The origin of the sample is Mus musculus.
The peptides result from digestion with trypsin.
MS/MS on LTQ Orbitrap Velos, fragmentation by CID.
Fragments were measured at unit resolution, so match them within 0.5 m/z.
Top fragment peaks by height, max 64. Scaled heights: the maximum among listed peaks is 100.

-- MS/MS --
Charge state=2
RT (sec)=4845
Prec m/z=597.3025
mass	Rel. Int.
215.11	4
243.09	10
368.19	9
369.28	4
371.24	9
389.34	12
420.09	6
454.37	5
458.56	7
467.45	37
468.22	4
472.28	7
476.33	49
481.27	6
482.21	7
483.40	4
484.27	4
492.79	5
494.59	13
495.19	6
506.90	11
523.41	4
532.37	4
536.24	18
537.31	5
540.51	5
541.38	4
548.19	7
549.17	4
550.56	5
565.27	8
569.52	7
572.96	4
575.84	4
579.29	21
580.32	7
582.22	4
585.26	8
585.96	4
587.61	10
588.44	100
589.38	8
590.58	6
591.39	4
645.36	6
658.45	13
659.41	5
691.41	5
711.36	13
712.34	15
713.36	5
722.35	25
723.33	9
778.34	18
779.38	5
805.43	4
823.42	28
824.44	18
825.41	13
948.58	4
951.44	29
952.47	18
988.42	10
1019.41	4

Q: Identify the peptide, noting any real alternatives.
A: LEQTWM[+15.9949]TLR
Estimated probability: 99%

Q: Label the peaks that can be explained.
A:
- y3, 389.34
- y4, 536.24
- y5, 722.35
- y6, 823.42
- y7, 951.44
- y7(2+), 476.33
- b2, 243.09
- b3, 371.24
- b4, 472.28
- b5, 658.45
- b8, 1019.41
- y7-H2O(2+), 467.45
- a2, 215.11
- precursor-H2O(2+), 588.44
- y4 iso1, 537.31
- b5 iso1, 659.41
- y5 iso1, 723.33
- y6 iso1, 824.44
- y7 iso1, 952.47

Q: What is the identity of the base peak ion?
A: At m/z 588.44 the ion is precursor-H2O(2+), which denotes the whole peptide after loss of water.

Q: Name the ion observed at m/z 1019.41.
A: mz=1019.41; ion=b8; description=the first 8 residues (LEQTWMTL), charge 1+